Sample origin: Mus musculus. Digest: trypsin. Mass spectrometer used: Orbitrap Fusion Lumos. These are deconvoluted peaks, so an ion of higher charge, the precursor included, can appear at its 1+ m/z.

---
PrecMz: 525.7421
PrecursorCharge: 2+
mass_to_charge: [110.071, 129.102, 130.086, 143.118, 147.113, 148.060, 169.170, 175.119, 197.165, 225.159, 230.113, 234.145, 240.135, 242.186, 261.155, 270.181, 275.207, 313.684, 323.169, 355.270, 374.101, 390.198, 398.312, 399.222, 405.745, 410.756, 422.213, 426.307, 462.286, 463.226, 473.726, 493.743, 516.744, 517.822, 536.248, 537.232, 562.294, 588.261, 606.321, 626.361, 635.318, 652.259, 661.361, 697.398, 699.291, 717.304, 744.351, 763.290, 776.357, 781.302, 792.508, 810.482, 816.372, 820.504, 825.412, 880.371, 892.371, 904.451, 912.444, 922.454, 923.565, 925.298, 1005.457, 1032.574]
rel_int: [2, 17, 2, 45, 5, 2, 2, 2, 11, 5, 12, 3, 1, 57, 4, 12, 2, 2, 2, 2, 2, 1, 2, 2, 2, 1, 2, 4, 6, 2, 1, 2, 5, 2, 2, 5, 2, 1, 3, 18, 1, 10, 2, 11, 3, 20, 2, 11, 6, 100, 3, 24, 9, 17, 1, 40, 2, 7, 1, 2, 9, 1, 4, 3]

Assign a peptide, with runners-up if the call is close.
[Carbamidomethyl]-LVEDM[Oxidation]ENK (85%)

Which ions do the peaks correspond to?
129.10	y1-H2O
130.09	y1-NH3
143.12	a1
147.11	y1
242.19	a2
261.16	y2
270.18	b2
390.20	y3
399.22	b3
493.74	p-CH4SO 2+
537.23	y4
588.26	y5-CH4SO
652.26	y5
717.30	y6-CH4SO
763.29	y6-H2O
781.30	y6
816.37	y7-CH4SO
880.37	y7

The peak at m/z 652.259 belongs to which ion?
m/z 652.259 = y5; the last 5 residues (DMENK), charge 1+.

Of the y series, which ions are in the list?
y1, y2, y3, y4, y5, y6 and y7.

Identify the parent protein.
F-actin-capping protein subunit beta (Capzb, P47757), residues 216 to 223.

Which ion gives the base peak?
The signal at m/z 781.302 is annotated y6: the last 6 residues (EDMENK), charge 1+.